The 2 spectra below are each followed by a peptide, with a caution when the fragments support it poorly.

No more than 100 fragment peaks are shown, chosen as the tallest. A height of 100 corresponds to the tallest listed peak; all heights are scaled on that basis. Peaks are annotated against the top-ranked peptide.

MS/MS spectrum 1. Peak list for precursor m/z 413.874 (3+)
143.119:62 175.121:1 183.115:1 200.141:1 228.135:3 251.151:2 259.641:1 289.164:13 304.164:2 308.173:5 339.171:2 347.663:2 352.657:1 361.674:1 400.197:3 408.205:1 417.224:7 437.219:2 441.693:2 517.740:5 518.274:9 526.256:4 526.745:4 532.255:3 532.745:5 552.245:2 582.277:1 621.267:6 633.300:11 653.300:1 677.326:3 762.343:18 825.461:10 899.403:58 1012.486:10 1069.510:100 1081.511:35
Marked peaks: 143.119 is a1, 175.121 is y1, 200.141 is a2, 228.135 is b2, 251.151 is internal IH, 259.641 is y4++, 289.164 is y2, 304.164 is b5++, 308.173 is internal GIH, 361.674 is b6++, 400.197 is y3-NH3, 408.205 is p-NH3+++, 417.224 is y3, 437.219 is internal GIHE, 441.693 is y7-NH3++, 518.274 is y4, 526.256 is y9-H2O++, 526.745 is y9-NH3++, 633.300 is y5, 762.343 is y6, 899.403 is y7, 1012.486 is y8, 1069.510 is y9
Peptide call: [+57.0215]-LGIHEDTQNR
How sure: moderate, 80%
Alternative assignments: none in contention
Measured neutral mass: 1238.600 Da

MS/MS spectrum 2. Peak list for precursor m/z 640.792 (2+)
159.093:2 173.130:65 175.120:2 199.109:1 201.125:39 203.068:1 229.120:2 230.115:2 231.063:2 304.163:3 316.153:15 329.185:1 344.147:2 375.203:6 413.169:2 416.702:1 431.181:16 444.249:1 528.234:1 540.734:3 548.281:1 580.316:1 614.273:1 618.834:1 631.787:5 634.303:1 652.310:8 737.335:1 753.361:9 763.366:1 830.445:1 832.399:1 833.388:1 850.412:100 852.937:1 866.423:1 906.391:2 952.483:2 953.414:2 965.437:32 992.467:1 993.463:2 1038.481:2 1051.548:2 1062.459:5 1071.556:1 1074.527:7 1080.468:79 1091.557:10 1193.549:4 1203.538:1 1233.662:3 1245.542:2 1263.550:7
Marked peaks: 173.130 is a2, 175.120 is y1, 199.109 is internal PT, 201.125 is b2, 203.068 is internal DD-CO, 229.120 is internal LD, 231.063 is internal DD, 304.163 is y2, 316.153 is b3, 344.147 is internal LDD, 375.203 is y3, 413.169 is b4-H2O, 416.702 is y7-H2O++, 431.181 is b4, 528.234 is b5, 540.734 is y9++, 631.787 is p-H2O++, 634.303 is y5-H2O, 652.310 is y5, 753.361 is y6, 832.399 is y7-H2O, 833.388 is y7-NH3, 850.412 is y7, 906.391 is b8, 965.437 is y8, 1062.459 is y9-H2O, 1080.468 is y9, 1193.549 is y10
Peptide call: SLDDPTNYAER
How sure: very strong, 99%
Alternative assignments: none in contention
Share of listed intensity explained: 88%; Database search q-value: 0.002; Measured neutral mass: 1279.569 Da

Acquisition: Sample origin: Diplonema papillatum. Nitrogen cavitation lysis, sucrose gradient separation of cytosol and mitochondria; urea lysis, reduction, alkylation, trypsin digestion, C18 microtip cleanup; nanoLC C18 2 h gradient, Orbitrap Elite DDA Top15 HCD, label-free. Enzyme used for proteolysis: trypsin. The data come from LTQ Orbitrap Elite. The software merged each recognised isotope cluster into one peak at charge 1.